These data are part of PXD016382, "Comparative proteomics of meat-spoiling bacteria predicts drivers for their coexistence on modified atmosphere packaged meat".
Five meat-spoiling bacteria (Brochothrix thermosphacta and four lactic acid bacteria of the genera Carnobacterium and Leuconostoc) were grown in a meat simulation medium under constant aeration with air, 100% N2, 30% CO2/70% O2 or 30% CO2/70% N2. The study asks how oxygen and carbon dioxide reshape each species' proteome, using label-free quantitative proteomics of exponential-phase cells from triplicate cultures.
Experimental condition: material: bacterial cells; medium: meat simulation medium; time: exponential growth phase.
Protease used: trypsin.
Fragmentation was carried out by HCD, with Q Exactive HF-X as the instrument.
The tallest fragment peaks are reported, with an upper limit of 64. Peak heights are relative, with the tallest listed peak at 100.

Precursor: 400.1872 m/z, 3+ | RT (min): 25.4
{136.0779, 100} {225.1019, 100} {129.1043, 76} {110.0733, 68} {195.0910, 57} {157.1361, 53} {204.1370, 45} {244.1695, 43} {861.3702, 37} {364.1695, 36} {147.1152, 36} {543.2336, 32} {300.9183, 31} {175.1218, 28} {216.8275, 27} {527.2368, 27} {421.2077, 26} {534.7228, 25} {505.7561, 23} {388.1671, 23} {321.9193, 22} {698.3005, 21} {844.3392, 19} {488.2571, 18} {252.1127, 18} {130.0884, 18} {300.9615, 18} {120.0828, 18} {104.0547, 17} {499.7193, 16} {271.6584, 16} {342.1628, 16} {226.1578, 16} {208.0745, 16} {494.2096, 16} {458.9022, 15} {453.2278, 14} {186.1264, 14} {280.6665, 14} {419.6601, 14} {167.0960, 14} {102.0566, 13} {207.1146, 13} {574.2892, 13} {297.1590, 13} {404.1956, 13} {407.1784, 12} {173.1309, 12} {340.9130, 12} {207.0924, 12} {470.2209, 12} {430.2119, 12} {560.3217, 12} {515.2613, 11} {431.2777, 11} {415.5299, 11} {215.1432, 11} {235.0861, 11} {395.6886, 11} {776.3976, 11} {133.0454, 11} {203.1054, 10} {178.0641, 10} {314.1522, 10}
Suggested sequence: LSHYGNYC[+57.0215]GK (confidence 99%)
Molecular formula: C52H75N15O16S; Monoisotopic mass: 1197.5237 Da; Precursor error: +13.4 ppm; Cleavages seen: 8 of 9; Protein: Phospholipase A2-like central domain-containing protein (BTBSAS_310003, A0A2X0RXP2); Protein positions: 125-134; Taxon: Brochothrix thermosphacta; Order not shown by the fragments: G5-N6
Fragment annotation:
147.1152	y1
204.1370	y2
364.1695	y3
527.2368	y4
698.3005	y6
861.3702	y7
499.7193	y8++
543.2336	y9++
129.1043	y1-H2O
130.0884	y1-NH3
186.1264	y2-H2O
844.3392	y7-NH3
534.7228	y9-NH3++
173.1309	a2
388.1671	internal-SHY
110.0733	immonium H
133.0454	immonium C(cam)
136.0779	immonium Y